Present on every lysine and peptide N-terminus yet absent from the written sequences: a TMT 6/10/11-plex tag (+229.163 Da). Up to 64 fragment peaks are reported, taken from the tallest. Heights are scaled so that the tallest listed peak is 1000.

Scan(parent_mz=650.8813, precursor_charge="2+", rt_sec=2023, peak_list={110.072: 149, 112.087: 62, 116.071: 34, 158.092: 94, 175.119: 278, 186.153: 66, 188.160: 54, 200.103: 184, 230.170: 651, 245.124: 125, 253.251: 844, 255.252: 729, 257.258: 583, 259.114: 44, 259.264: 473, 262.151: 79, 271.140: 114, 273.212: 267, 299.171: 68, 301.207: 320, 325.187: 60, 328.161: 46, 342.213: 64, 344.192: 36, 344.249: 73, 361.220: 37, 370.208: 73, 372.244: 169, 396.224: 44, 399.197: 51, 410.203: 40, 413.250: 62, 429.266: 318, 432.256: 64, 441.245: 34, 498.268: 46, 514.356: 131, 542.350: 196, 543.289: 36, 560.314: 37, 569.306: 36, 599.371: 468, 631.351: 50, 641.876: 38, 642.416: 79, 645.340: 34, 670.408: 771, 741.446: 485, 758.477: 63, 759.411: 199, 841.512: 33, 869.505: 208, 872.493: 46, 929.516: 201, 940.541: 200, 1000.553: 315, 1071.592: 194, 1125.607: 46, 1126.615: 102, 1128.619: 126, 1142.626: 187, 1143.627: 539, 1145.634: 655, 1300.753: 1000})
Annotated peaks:
y1 +R 175.119
y2 +S 262.151
y3 +V 361.220
y4 +A 432.256
y5 +Q 560.314
y6 +A 631.351
y8 +GA 759.411
y9 +I 872.493
y10 +G 929.516
y11 +A 1000.553
b1 +A 301.207
b2 +A 372.244
b3 +G 429.266
b4 +I 542.350
b5 +G 599.371
b6 +A 670.408
b7 +A 741.446
b8 +Q 869.505
b9 +A 940.541
y1-NH3 158.092
y2-NH3 245.124
y3-NH3 344.192
y5-NH3 543.289
a1 273.212
a2 344.249
a4 514.356
a6 642.416
a8 841.512
p-H2O++ 641.876
p 1300.753
int. GAA 200.103
int. AAQ 271.140
int. QAV 299.171
int. GAAQ 328.161
int. AQAV 370.208
imm(R-NH3) 112.087
cleaved tag 230.170
Rank 1: AAGIGAAQAVSR
Confidence: 99%
Modifications: only the fixed ones; Theoretical neutral mass: 1299.7462 Da; Error: +1.4 ppm; Share of listed intensity explained: 58%; Neutral mass: 1299.748 Da; Residues whose order the peaks leave open: none

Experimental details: In terms of species, the sample is from Lathyrus oleraceus subsp. oleraceus. Sample details: material: seed protein isolate. Digestion was done with trypsin. Mass spectrometer: Q Exactive.